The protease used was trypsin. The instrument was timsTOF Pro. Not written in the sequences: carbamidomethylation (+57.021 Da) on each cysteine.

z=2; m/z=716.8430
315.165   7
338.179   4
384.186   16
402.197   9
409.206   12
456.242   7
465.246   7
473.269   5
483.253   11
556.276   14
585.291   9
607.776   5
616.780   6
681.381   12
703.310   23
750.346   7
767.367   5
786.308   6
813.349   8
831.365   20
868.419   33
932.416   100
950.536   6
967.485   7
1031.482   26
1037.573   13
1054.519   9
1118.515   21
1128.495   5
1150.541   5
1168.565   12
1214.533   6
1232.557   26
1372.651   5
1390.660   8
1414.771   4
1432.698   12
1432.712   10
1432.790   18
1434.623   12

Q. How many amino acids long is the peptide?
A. The peptide is 12 residues long.

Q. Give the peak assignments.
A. 409.206 y3+, 556.276 y4+, 703.310 y5+, 831.365 y6+, 932.416 y7+, 1031.482 y8+, 1118.515 y9+, 1232.557 y10+, 616.780 y10++, 315.165 b3+, 402.197 b4+, 767.367 y6-CH4SO+, 868.419 y7-CH4SO+, 967.485 y8-CH4SO+, 1054.519 y9-CH4SO+, 1168.565 y10-CH4SO+, 607.776 y10-H2O++, 384.186 b4-H2O+, 483.253 b5-H2O+, 585.291 b6-NH3+

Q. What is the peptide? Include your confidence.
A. SLNSVTQM[Oxidation]FFDK
Chance of being right: 0.99

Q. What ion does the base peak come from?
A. Peak at m/z 932.416, assigned y7+: the last 7 residues (TQMFFDK), charge 1+.

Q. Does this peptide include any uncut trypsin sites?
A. None.